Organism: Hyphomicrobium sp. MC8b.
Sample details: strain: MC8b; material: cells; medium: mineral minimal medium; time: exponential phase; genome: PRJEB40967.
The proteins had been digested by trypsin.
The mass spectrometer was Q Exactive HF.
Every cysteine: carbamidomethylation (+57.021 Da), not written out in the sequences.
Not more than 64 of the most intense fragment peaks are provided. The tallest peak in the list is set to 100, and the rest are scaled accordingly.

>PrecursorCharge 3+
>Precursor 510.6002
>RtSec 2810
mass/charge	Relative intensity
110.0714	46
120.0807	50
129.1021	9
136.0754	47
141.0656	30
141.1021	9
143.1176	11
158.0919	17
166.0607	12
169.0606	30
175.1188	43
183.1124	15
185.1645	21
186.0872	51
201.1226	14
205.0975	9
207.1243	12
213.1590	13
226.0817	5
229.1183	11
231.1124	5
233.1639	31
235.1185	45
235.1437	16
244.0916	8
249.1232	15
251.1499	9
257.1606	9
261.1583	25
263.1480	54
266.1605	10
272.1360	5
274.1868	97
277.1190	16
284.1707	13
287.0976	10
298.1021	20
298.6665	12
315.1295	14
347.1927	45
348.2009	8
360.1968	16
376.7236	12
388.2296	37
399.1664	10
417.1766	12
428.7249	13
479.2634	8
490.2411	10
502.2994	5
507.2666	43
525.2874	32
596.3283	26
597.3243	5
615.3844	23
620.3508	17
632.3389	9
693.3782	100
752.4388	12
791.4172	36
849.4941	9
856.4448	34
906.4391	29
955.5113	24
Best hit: ANEFIVYPAHGVGR
Reliability: 0.99
Modifications: none
Elemental formula: C70H104N20O19
Calculated mass: 1528.7787 Da
Error: +0.1 ppm
Backbone bonds with an ion: 9 of 13
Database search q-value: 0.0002
Protein match: CarD family transcriptional regulator (HYPDE_38968, N0B8U9)
Neutral mass: 1528.779 Da
Ion assignments: 110.0714 Imm-H; 120.0807 Imm-F; 136.0754 Imm-Y; 158.0919 a2+; 169.0606 b2-NH3+; 175.1188 y1+; 185.1645 int(IV-CO); 186.0872 b2+; 213.1590 int(IV); 226.0817 int(NE-H2O); 233.1639 int(FI-CO); 244.0916 int(NE); 249.1232 int(EF-CO); 261.1583 int(FI); 263.1480 y5++; 277.1190 int(EF); 298.1021 b3-NH3+; 298.6665 y6++; 315.1295 b3+; 347.1927 y7++; 388.2296 y4+; 428.7249 y8++; 525.2874 y5+; 596.3283 y6+; 693.3782 y7+; 856.4448 y8+; 955.5113 y9+